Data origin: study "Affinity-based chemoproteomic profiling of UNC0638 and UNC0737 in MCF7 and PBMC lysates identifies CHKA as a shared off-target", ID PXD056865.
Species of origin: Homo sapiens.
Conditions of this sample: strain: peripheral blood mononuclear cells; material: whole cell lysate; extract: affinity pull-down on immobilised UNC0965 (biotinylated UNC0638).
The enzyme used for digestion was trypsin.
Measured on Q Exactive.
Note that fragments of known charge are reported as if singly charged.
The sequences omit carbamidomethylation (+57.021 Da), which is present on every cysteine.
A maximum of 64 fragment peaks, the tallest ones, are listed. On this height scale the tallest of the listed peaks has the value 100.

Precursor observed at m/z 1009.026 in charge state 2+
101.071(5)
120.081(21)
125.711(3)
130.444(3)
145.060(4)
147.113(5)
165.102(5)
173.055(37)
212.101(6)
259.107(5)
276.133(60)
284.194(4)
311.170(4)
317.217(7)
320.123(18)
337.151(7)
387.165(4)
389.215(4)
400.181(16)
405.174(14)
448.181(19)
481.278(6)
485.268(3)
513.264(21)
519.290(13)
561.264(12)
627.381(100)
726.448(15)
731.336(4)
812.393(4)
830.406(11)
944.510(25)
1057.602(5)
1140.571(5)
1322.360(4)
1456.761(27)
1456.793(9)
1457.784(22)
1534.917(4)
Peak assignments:
* 147.113 = y1 +K
* 317.217 = y3 +GL
* 627.381 = y6 +PNV
* 726.448 = y7 +V
* 1057.602 = y10 +ISM
* 173.055 = b1 +[Carbamyl]-E
* 320.123 = b2 +F
* 448.181 = b3 +Q
* 561.264 = b4 +L
* 145.060 = a1
* 212.101 = internal PN
* 276.133 = internal FQ
* 311.170 = internal VPN
* 389.215 = internal FQL
* 400.181 = internal PSSQ
* 481.278 = internal PNVGL
* 513.264 = internal PSSQI
* 101.071 = immonium Q
* 120.081 = immonium F
ID: [Carbamyl]-EFQLPSSQISMVPNVGLK
Certainty: very likely
Could also be: n/a
PTMs: carbamylation on the N-terminus
Formula: C89H145N23O28S
Backbone bonds with an ion: 9 of 17
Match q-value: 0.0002
Source protein: Bactericidal permeability-increasing protein (BPI, P17213)
Location: 91-108
Organism: Homo sapiens